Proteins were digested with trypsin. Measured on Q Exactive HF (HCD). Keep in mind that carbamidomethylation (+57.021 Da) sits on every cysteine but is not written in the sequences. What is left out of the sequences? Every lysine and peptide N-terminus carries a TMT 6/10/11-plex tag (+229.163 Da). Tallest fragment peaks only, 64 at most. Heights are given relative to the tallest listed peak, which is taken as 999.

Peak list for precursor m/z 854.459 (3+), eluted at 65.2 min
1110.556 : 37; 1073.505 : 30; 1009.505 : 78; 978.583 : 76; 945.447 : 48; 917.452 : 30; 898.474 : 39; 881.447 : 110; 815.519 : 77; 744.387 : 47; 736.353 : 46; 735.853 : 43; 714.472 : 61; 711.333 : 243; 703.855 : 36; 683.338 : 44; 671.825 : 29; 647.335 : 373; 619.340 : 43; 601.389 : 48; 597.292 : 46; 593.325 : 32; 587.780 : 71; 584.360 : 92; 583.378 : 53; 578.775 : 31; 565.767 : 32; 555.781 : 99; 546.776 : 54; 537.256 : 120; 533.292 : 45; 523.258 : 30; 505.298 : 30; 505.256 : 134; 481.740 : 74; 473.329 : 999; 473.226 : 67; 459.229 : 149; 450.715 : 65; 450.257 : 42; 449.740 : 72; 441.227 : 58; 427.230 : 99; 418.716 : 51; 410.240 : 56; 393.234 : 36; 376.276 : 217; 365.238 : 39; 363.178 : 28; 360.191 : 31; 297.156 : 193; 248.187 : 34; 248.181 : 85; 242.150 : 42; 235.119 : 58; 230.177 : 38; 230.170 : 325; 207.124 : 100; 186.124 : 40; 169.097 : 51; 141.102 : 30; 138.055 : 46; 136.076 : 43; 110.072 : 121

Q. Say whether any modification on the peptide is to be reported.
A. Yes, it is modified: oxidation on M3.

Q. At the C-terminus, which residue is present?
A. K, lysine.

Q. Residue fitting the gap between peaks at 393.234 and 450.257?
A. With a residue mass of 57.021, glycine (G) matches the gap of 57.023.

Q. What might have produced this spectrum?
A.
  YGM(ox)NPHQTPAQLYTLQPK (high, 99%)

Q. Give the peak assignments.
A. {"imm(H)": 110.072, "imm(Y)": 136.076, "internal PA-CO": 141.102, "internal PA": 169.097, "internal PH-CO": 207.124, "intact tag": 230.170, "internal PH": 235.119, "internal QL": 242.150, "internal PAQ": 297.156, "internal PHQ": 363.178, "a1": 365.238, "y1": 376.276, "b1": 393.234, "internal PAQL": 410.240, "b2": 450.257, "b6 2+": 473.226, "y2": 473.329, "b3-CH4SO": 533.292, "b7 2+": 537.256, "b8-H2O 2+": 578.775, "y3-H2O": 583.378, "y3-NH3": 584.360, "b8 2+": 587.780, "b3": 597.292, "y3": 601.389, "b4-CH4SO": 647.335, "b10 2+": 671.825, "a4": 683.338, "b4": 711.333, "y4": 714.472, "b11 2+": 735.853, "b11 2+ iso1": 736.353, "b5-CH4SO": 744.387, "y5": 815.519, "b6-CH4SO": 881.447, "a6": 917.452, "b6": 945.447, "y6": 978.583, "b7-CH4SO": 1009.505, "b7": 1073.505, "b8-CH4SO": 1110.556}